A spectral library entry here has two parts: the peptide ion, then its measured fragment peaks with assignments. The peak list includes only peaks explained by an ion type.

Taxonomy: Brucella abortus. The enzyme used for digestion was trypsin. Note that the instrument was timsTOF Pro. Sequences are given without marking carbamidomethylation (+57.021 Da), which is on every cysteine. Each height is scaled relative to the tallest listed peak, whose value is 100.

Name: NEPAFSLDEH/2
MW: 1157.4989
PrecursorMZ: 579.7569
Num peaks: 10
226.081 6 b2-18
358.162 4 LDE internal
400.149 6 y3
513.231 12 y4
600.267 23 y5
631.309 14 PAFSLD internal
729.320 5 y6-18
747.331 38 y6
818.359 18 y7
915.421 100 y8
Confidence: high, 99%